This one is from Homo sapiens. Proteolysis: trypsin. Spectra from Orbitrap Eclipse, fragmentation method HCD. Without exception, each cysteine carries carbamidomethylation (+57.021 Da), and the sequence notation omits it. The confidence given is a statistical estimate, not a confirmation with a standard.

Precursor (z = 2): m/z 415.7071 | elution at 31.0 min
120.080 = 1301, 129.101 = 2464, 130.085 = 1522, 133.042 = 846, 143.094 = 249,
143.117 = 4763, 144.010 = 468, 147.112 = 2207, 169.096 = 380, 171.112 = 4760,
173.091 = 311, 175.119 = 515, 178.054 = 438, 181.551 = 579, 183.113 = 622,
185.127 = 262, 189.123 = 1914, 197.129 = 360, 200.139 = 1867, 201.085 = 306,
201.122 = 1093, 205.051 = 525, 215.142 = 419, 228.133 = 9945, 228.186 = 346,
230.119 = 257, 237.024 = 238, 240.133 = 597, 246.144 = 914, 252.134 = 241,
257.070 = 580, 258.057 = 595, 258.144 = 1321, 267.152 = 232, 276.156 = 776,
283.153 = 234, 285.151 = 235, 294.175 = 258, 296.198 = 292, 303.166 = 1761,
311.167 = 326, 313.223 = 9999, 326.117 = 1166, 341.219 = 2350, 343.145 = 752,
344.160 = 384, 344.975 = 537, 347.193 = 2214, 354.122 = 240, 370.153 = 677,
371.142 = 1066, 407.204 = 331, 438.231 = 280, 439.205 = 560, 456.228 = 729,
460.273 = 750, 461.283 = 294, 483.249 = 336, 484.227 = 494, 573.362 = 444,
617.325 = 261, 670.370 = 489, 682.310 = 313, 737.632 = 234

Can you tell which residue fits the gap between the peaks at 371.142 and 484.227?
The peaks are 113.085 apart, matching leucine or isoleucine (L/I) with residue mass 113.084.

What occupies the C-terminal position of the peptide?
K, that is, lysine.

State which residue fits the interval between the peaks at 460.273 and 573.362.
Observed difference: 113.089. Matching residue: leucine or isoleucine (L/I). Residue mass: 113.084.

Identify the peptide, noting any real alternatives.
1. CN[-17.0265]LLAEK	high

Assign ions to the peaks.
129.101 [y1-H2O], 130.085 [y1-NH3], 133.042 [a1], 147.112 [y1], 258.057 [b2], 258.144 [y2-H2O], 276.156 [y2], 343.145 [a3], 347.193 [y3], 371.142 [b3], 456.228 [a4], 460.273 [y4], 484.227 [b4], 573.362 [y5], 670.370 [y6]